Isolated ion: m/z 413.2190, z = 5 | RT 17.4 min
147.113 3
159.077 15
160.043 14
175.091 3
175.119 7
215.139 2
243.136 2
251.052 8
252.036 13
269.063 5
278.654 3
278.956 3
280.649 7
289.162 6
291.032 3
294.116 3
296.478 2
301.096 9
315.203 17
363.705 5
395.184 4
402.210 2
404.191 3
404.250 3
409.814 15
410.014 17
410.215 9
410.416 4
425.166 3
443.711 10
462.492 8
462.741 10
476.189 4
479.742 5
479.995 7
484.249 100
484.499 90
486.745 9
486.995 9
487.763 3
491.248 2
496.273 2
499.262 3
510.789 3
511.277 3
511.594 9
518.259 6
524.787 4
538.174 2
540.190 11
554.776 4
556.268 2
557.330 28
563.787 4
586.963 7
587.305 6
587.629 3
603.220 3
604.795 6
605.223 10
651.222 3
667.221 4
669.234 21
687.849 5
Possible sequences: {"KSASRPARPGPAPGGDRDGGR": "90%"}
Formula: C83H140N34O28 | Calculated monoisotopic mass: 2061.0576 Da | Error: +0.5 ppm | Source protein: Plectin/eS10 N-terminal domain-containing protein (Esi_0071_0067, D7G639) | Protein's organism: Ectocarpus siliculosus | Neutral mass: 2061.059 Da | Residues the ladder does not order: K1-R5, P6-R8, G10-A12, G14-D16
Peak identities:
mz,ion
175.119,y1
280.649,y5++
289.162,y3
395.184,y8++
404.191,y4
409.814,precursor-NH3^5
410.014,precursor-NH3^5 M+1
410.215,precursor-NH3^5 M+2
410.416,precursor-NH3^5 M+3
443.711,y9++
496.273,b10-NH3++
511.594,y16+++
556.268,y12++
604.795,y13++

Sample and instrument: organism=Ectocarpus siliculosus. Experimental condition: strain: Ec32; material: histones from isolated nuclei; extract: acid-extracted histones, SDS-PAGE gel band, protease digest. Protein cleavage by trypsin. How were the spectra acquired? On Q Exactive HF-X, using HCD.